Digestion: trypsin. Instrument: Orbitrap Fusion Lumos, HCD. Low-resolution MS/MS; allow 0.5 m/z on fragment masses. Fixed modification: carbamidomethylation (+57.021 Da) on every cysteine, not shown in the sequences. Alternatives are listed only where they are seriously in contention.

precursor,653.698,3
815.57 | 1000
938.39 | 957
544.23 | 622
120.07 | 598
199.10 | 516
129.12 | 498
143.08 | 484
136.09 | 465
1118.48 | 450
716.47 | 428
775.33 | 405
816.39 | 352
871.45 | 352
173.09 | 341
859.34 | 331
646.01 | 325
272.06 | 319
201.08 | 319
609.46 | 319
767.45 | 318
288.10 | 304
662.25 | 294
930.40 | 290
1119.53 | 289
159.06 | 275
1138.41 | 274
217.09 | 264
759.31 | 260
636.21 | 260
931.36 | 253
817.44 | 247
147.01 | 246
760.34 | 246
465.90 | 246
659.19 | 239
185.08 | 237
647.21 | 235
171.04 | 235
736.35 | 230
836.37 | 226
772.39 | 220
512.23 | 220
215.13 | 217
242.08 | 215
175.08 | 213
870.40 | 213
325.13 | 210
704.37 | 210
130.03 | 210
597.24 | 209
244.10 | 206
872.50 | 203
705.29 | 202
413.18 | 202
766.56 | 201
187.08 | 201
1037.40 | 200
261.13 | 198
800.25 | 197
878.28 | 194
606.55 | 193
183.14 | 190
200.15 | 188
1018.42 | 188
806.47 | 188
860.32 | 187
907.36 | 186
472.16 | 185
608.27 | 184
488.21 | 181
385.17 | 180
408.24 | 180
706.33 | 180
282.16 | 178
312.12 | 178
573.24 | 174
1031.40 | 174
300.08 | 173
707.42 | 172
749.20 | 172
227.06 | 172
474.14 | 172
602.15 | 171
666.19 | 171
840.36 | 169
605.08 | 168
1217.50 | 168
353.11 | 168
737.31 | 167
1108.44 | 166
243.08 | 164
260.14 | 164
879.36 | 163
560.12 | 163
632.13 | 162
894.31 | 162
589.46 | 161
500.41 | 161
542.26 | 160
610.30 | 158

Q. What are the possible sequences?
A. ESIPTTLVSTASLENLRK 0.99

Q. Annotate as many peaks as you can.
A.
815.57 → y15 2+
544.23 → y15 3+
129.12 → y1-H2O
1118.48 → y10
716.47 → y13 2+
859.34 → y7
609.46 → y11 2+
930.40 → y8
1119.53 → y10 isotope
217.09 → b2
147.01 → y1
465.90 → y8 2+
659.19 → y5
772.39 → y6
512.23 → y4-H2O
860.32 → y7 isotope
312.12 → b3-H2O
1031.40 → y9
1217.50 → y11

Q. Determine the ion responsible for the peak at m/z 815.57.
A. The peak at m/z 815.57 is the ion y15 2+, which here means the last 15 residues (PTTLVSTASLENLRK), charge 2+.

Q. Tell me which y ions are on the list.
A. y1, y5, y6, y7, y8, y9, y10, y11, y13 and y15.

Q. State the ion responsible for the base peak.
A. At m/z 815.57: y15 2+, corresponding to the last 15 residues (PTTLVSTASLENLRK), charge 2+.